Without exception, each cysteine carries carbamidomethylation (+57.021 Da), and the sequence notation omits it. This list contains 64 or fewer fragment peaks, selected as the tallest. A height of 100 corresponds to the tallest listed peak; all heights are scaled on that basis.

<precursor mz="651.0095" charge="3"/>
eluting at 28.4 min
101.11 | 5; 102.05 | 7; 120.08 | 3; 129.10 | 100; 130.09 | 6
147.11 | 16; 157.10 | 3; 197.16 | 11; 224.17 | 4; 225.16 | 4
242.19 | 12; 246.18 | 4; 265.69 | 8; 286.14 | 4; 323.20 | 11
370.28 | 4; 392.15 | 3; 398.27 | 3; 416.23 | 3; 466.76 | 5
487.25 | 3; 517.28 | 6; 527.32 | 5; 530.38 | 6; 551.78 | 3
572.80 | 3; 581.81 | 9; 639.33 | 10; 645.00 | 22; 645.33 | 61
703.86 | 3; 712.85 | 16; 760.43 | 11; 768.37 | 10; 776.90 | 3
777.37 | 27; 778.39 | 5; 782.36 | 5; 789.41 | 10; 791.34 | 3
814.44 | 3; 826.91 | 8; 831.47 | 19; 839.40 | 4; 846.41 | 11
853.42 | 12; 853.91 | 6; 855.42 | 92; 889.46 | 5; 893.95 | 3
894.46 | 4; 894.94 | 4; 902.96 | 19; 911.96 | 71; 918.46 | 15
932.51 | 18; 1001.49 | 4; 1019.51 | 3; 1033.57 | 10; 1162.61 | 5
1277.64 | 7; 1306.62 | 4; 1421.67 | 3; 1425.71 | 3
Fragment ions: 147.11 [y1 +K]; 246.18 [y2 +V]; 530.38 [y4 +RK]; 265.69 [y4^2]; 323.20 [y5^2 +D]; 760.43 [y6 +D]; 831.47 [y7 +A]; 416.23 [y7^2]; 932.51 [y8 +T]; 466.76 [y8^2]; 1033.57 [y9 +T]; 517.28 [y9^2]; 1162.61 [y10 +E]; 581.81 [y10^2]; 1277.64 [y11 +D]; 639.33 [y11^2]; 712.85 [y12^2 +F]; 777.37 [y13^2 +E]; 826.91 [y14^2 +V]; 855.42 [y15^2 +G]; 911.96 [y16^2 +L]; 242.19 [b2 +KL]; 398.27 [b4 +GV]; 527.32 [b5 +E]; 789.41 [b7 +FD]; 918.46 [b8 +E]; 1019.51 [b9 +T]; 1306.62 [b12 +TAD]; 853.42 [b15^2 +DRK]; 902.96 [b16^2 +V]; 129.10 [y1-H2O]; 130.09 [y1-NH3]; 814.44 [y7-NH3]; 572.80 [y10-H2O^2]; 768.37 [y13-H2O^2]; 846.41 [y15-H2O^2]; 224.17 [b2-H2O]; 225.16 [b2-NH3]; 1001.49 [b9-H2O]; 893.95 [b16-H2O^2]; 101.11 [a1]; 370.28 [a4]; 645.00 [p-H2O^3]; 645.33 [p-NH3^3]; 157.10 [internal GV]; 286.14 [internal GVE]; 392.15 [internal EFD]; 102.05 [immonium E]; 120.08 [immonium F]
Likeliest peptide: KLGVEFDETTADDRKVK, probability 0.99
Modified residues: none | Molecular formula: C84H139N23O30 | Precursor error: +0.4 ppm | Share of listed intensity explained: 92% | Backbone bonds with an ion: 15 of 16 | Protein: Fatty acid-binding protein, heart (FABP3, P05413) | Residues: 66-82 | Precursor neutral mass: 1950.007 Da | Residues the ladder does not order: R14-K15

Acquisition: Sample source (organism): Homo sapiens. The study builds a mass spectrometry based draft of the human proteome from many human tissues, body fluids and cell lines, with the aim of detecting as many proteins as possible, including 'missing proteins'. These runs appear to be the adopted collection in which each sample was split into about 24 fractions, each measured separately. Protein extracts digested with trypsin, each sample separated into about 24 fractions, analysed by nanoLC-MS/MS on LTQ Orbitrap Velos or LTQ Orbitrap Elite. How were the ions fragmented? By HCD.